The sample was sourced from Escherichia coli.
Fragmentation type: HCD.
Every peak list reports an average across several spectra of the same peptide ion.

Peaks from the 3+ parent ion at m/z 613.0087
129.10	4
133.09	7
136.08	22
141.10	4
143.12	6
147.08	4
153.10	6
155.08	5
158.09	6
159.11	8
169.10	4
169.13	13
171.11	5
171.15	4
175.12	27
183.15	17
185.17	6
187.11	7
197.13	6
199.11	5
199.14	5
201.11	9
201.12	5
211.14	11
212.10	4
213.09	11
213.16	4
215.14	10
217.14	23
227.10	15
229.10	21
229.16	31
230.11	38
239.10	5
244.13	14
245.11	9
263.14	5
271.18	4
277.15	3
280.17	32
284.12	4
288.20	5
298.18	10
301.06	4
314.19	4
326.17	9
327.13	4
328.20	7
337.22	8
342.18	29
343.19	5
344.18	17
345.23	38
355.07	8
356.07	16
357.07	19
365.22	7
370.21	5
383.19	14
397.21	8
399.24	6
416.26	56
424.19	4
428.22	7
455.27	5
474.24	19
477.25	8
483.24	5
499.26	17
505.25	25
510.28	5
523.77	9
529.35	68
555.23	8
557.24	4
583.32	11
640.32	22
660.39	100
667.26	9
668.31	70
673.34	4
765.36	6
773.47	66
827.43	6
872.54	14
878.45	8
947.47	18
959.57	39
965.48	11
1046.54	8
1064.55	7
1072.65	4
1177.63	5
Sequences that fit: {"PMIYYPLSVLMLAGIR": "99%"}
Formula: C87H141N19O20S2 | Calculated monoisotopic mass: 1836.0042 Da | Protein match: Glucose-1-phosphate thymidylyltransferase 2 (rffH, P61887) | Residues: 32-47 | Organism: Escherichia coli
Peaks accounted for: 136.08 is imm Y | 143.12 is internal GI-CO | 158.09 is y1-NH3 | 159.11 is internal SV-CO | 169.10 is internal SV-H2O | 171.11 is internal GI | 175.12 is y1 | 183.15 is internal PL-CO | 185.17 is internal VL-CO | 187.11 is internal SV | 201.11 is a2 | 201.12 is internal LS | 211.14 is internal PL | 213.16 is internal VL | 229.10 is b2 | 271.18 is y2-NH3 | 277.15 is internal IY | 280.17 is internal PLS-H2O | 288.20 is y2 | 298.18 is internal PLS | 314.19 is a3 | 327.13 is internal YY | 328.20 is y3-NH3 | 342.18 is b3 | 343.19 is b3 13C | 345.23 is y3 | 399.24 is y4-NH3 | 416.26 is y4 | 424.19 is internal YYP | 477.25 is a4 | 505.25 is b4 | 529.35 is y5 | 640.32 is a5 | 660.39 is y6 | 668.31 is b5 | 765.36 is b6 | 773.47 is y7 | 872.54 is y8 | 878.45 is b7 | 947.47 is b8-H2O | 959.57 is y9 | 965.48 is b8 | 1046.54 is b9-H2O | 1064.55 is b9 | 1072.65 is y10 | 1177.63 is b10